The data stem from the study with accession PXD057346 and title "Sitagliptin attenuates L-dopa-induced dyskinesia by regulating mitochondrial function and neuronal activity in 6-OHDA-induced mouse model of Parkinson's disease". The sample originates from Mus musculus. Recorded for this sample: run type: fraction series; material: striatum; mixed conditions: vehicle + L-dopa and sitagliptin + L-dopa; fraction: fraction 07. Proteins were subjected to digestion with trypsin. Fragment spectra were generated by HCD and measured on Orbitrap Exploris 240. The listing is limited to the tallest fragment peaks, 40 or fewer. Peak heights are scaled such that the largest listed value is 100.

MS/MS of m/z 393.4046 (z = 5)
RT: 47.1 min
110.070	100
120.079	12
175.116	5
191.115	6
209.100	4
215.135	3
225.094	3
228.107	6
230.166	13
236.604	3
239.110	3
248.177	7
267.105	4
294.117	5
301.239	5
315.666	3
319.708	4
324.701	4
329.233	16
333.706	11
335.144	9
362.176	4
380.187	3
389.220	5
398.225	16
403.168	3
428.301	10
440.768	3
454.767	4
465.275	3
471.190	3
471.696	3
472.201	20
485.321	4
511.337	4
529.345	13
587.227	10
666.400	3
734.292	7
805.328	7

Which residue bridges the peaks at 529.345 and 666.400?
Gap: 137.055 | Match: histidine (H) | Residue mass: 137.059

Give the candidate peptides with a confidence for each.
(+229.16)-VVTHELIHAFDHC(+57.02)R 99%

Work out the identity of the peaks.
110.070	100 [imm H]
120.079	12 [imm F]
175.116	5 [y1]
191.115	6 [unassigned]
209.100	4 [int HA]
215.135	3 [unassigned]
225.094	3 [unassigned]
228.107	6 [unassigned]
230.166	13 [tag ion]
236.604	3 [y3(2+)]
239.110	3 [int TH]
248.177	7 [unassigned]
267.105	4 [int HE]
294.117	5 [y4(2+)]
301.239	5 [a1]
315.666	3 [unassigned]
319.708	4 [unassigned]
324.701	4 [b4-H2O(2+)]
329.233	16 [b1]
333.706	11 [b4(2+)]
335.144	9 [y2]
362.176	4 [int HEL-H2O]
380.187	3 [int HEL]
389.220	5 [b5-H2O(2+)]
398.225	16 [b5(2+)]
403.168	3 [y6(2+)]
428.301	10 [b2]
440.768	3 [unassigned]
454.767	4 [b6(2+)]
465.275	3 [unassigned]
471.190	3 [int HAFD]
471.696	3 [y7(2+)]
472.201	20 [y3]
485.321	4 [unassigned]
511.337	4 [b3-H2O]
529.345	13 [b3]
587.227	10 [y4]
666.400	3 [b4]
734.292	7 [y5]
805.328	7 [y6]

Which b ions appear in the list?
b1, b2, b3, b4, b5 and b6.

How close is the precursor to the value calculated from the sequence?
The calculated value is m/z 393.4092, and the resulting error is -11.7 ppm.

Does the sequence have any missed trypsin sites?
No.